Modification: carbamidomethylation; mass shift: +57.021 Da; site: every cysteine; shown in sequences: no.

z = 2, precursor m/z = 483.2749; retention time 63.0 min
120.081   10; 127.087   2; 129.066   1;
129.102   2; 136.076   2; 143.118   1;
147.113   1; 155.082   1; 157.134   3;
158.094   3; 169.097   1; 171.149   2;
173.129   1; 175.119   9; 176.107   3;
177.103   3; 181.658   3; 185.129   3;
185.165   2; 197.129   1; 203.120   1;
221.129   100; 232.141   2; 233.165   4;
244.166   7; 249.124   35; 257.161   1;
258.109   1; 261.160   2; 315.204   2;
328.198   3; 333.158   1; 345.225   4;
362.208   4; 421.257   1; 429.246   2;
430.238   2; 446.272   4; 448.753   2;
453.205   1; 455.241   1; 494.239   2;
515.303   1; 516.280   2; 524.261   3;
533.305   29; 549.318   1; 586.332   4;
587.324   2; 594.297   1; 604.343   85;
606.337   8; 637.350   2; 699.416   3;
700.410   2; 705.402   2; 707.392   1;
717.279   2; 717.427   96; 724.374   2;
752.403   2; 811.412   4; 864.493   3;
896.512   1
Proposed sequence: TFIASTGLR
Chance of being right: 0.99
Other candidates: none
PTMs: none; Formula: C43H72N12O13; Theoretical neutral mass: 964.5342 Da; Precursor mass error: +1.1 ppm; Explained intensity: 83%; Bonds covered: 7 of 8; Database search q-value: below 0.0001; Source protein: NAD(P)H dehydrogenase (quinone) (lpdA, P9WHH7); Protein positions: 53-61; Taxon: Mycobacterium tuberculosis; Observed mass: 964.535 Da; Residues the ladder does not order: G7-L8
Fragment assignments: 221.13 = a2+ | 717.43 = y7+ | 604.34 = y6+ | 249.12 = b2+ | 533.31 = y5+ | 120.08 = F immonium | 175.12 = y1+ | 446.27 = y4+ | 586.33 = y6-H2O+ | 233.17 = internal FI-CO | 345.23 = y3+ | 362.21 = b3+ | 864.49 = y8+ | 699.42 = y7-H2O+ | 328.20 = y3-NH3+ | 157.13 = internal IA-CO | 158.09 = y1-NH3+ | 185.13 = internal IA | 516.28 = y5-NH3+ | 261.16 = internal FI | 429.25 = y4-NH3+
Probable second peptide in the scan: VVDGDGQAVGGAFVR, 3+, precursor 482.92. Ions: 421.26 = y3+ | 549.32 = y5+ | 606.34 = y6+ | 705.40 = y7+

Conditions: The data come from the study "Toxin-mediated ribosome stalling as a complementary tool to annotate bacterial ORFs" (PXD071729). The sample material stems from Mycobacterium tuberculosis H37Rv. Protein digestion was performed with trypsin. MS/MS acquired on Orbitrap Eclipse.